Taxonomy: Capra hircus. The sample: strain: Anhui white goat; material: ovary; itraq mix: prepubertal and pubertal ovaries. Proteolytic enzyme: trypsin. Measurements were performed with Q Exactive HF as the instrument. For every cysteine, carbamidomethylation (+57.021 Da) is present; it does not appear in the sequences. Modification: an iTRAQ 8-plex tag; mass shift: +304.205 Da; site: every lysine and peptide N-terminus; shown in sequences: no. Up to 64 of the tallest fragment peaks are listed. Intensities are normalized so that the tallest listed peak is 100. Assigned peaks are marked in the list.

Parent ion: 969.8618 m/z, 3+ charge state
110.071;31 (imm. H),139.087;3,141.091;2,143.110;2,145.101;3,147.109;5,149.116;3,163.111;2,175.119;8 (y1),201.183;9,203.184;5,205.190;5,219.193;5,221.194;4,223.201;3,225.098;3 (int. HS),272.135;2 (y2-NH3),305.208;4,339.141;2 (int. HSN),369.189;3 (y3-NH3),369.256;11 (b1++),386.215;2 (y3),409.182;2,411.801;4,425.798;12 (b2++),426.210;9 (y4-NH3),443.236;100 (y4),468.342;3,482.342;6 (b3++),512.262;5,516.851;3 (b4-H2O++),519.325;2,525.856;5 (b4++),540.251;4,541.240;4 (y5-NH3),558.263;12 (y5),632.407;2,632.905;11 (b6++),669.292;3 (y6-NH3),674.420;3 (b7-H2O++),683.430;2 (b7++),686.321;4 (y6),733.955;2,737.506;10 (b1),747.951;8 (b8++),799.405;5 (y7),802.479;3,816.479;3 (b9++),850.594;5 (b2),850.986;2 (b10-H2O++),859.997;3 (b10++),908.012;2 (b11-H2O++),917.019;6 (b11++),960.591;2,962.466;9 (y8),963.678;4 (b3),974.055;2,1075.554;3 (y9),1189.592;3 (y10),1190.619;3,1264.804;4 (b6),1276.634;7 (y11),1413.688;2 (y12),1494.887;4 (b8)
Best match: KLISVDTEHSNIYLQN[Deamidated]GPNR - 99%
Modifications: deamidation on N16
Formula: C113[13C]14H207N35[15N]2O40
Theoretical neutral mass: 2906.5711 Da
Precursor mass error: -2.6 ppm
Share of listed intensity explained: 79%
Backbone bonds with an ion: 17 of 19
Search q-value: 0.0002